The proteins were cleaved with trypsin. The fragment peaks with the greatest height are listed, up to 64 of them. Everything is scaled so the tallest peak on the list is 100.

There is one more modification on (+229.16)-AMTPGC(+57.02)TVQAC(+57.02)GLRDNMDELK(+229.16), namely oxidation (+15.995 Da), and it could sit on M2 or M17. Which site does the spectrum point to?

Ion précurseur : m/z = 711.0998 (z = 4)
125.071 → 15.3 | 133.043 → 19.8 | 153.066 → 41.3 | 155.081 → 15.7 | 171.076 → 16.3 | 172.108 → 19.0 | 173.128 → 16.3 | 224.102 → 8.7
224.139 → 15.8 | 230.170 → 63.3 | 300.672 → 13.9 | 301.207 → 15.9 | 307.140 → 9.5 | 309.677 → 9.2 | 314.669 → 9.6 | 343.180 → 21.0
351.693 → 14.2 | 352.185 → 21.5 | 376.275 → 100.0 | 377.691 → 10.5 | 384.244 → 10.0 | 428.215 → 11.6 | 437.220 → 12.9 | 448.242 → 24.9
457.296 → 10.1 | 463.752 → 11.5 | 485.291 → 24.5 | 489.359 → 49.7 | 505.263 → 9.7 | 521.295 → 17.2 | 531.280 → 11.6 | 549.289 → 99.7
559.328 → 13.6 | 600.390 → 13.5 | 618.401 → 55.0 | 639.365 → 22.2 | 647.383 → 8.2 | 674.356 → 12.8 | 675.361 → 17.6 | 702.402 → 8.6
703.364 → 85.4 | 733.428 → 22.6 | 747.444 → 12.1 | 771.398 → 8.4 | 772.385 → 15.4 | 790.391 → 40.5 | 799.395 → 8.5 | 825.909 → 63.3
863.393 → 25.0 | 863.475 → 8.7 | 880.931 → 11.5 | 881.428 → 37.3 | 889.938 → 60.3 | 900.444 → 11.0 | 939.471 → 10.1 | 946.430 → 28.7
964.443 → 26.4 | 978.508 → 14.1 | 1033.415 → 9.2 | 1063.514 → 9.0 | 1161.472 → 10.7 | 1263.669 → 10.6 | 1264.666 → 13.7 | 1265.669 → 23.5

Putting the modification on M2 matches b3 at 549.289, b5 at 703.364 and y12 2+ at 825.909; putting it on M17 does not. Result: site M2, (+229.16)-AM(+15.99)TPGC(+57.02)TVQAC(+57.02)GLRDNMDELK(+229.16).

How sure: almost certain
Peak labels:
133.043	immonium C(cam)
155.081	internal PG
230.170	intact tag
301.207	b1
376.275	y1
384.244	b2-CH4SO
448.242	b2
485.291	b3-CH4SO
489.359	y2
521.295	a3
531.280	b3-H2O
549.289	b3
600.390	y3-H2O
618.401	y3
639.365	b5-CH4SO
703.364	b5
733.428	y4
790.391	y11 2+
799.395	b6-CH4SO
825.909	y12 2+
863.393	b6
880.931	y13-H2O 2+
881.428	y13-NH3 2+
889.938	y13 2+
900.444	b7-CH4SO
939.471	y14 2+
946.430	b7-H2O
964.443	b7
978.508	y6
1063.514	b8